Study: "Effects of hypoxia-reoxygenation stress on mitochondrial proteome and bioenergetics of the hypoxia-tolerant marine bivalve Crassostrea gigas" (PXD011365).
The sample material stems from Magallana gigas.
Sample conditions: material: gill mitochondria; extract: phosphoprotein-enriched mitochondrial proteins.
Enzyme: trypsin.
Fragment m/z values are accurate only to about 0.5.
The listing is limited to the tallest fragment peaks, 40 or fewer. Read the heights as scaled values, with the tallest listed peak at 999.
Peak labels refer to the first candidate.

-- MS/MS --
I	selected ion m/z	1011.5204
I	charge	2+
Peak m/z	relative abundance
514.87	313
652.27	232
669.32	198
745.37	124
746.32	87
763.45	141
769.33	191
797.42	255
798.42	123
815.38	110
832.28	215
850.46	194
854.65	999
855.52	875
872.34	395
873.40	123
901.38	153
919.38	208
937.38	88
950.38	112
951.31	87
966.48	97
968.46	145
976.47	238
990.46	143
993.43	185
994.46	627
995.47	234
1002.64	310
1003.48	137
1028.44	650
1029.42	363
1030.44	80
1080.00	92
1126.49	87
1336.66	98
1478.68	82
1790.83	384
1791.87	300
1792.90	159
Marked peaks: 815.38 [y8]; 1028.44 [y10 +GR]; 514.87 [y10^2]; 854.65 [y17^2]; 669.32 [b7]; 994.46 [b10 +PID]; 1790.83 [b18]; 797.42 [y8-H2O]; 1126.49 [y11-NH3]; 1336.66 [y13-NH3]; 652.27 [b7-NH3]; 976.47 [b10-H2O]; 966.48 [a10]; 1002.64 [parent-H2O^2]; 798.42 [y8-H2O iso1]; 995.47 [b10 iso1]; 1029.42 [y10 iso1]; 1791.87 [b18 iso1]
Potential peptides:
* VVDALGNPIDGRGPVNTDGR | highly likely
Modifications: none
Calculated monoisotopic mass: 2021.0290 Da
Error: -1.4 ppm
Matched intensity: 58%
Bond coverage: 5 of 19
Observed mass: 2021.026 Da